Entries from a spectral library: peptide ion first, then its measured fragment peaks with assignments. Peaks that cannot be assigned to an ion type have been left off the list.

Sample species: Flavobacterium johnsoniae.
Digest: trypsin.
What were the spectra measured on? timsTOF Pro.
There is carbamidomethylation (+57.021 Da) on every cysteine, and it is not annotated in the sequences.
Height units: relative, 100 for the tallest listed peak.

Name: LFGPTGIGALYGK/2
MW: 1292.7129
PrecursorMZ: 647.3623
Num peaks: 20
261.162 3 b2
367.196 8 y3
403.194 4 int FGPT
431.245 4 y9-H2O^2+
480.277 13 y4
516.284 5 b5
517.289 38 y11^2+
551.315 6 y5
573.305 9 b6
582.297 3 y12-NH3^2+
608.341 44 y6
638.357 9 parent-H2O^2+
721.425 13 y7
778.441 45 y8
814.444 4 b9
879.489 16 y9
976.546 83 y10
1015.558 32 y11-H2O
1033.570 100 y11
1180.635 36 y12
Probability: 99%

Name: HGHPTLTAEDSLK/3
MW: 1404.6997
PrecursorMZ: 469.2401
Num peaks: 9
314.136 92 b3-H2O
331.672 34 y6^2+
332.147 36 b3
462.253 12 y4
530.247 50 b5
591.300 49 y5
745.371 27 y7-H2O
763.389 100 y7
876.463 44 y8
Probability: 99%

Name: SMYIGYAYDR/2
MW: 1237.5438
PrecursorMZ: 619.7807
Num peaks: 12
249.161 5 int YI-CO
277.153 5 int YI
382.141 14 b3
429.212 4 y7^2+
453.205 3 y3
524.245 7 y4
611.273 4 parent-NH3^2+
687.308 8 y5
727.315 1 y6-NH3
744.331 100 y6
857.413 49 y7
1020.481 40 y8
Probability: 99%